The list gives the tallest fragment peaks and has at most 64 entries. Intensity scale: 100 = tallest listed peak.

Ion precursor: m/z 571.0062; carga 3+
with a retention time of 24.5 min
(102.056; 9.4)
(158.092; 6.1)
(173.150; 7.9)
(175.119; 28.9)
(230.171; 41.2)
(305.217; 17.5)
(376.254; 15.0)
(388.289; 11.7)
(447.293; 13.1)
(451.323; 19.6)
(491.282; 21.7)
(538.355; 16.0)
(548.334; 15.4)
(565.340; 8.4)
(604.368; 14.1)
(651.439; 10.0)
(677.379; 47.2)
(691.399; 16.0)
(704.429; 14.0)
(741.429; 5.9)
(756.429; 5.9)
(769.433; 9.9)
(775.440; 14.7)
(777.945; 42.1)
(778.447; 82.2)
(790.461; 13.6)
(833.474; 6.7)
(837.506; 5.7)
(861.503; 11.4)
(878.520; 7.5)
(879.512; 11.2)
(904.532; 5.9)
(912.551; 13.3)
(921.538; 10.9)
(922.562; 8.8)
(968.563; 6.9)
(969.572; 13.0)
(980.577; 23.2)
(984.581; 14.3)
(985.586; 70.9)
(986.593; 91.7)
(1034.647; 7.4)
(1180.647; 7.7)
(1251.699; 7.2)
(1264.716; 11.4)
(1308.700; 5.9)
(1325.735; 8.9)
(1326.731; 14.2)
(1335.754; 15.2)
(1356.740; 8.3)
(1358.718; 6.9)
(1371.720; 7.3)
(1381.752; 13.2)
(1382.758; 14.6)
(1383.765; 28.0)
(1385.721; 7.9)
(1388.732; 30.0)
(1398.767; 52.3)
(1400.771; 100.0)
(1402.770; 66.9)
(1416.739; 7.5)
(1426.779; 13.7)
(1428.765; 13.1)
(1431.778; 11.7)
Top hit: [TMTpro]-AATELAENK[TMTpro]R
Confidence: firm
PTMs: a TMTpro tag on the N-terminus and a TMTpro tag on K9
Precursor mass error: +2.7 ppm
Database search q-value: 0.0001
Protein match: Microtubule-actin cross-linking factor 1, isoforms 1/2/3/4 (Macf1, Q9QXZ0)
Protein positions: 3702-3711
Residues the ladder does not order: E7-K9
Identified fragments: 102.06 immonium E | 158.09 y1-NH3 | 175.12 y1 | 305.22 tag ion | 376.25 b1 | 447.29 b2 | 548.33 b3 | 565.34 prec-NH3³⁺ | 677.38 b4 | 704.43 y3-NH3 | 790.46 b5 | 833.47 y4-NH3 | 861.50 b6 | 904.53 y5-NH3 | 921.54 y5 | 1034.65 y6 | 1264.72 y8 | 1335.75 y9

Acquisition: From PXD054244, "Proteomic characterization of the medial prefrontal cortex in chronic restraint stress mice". The sample originates from Mus musculus. Enzyme: trypsin. Which instrument? Orbitrap Fusion Lumos.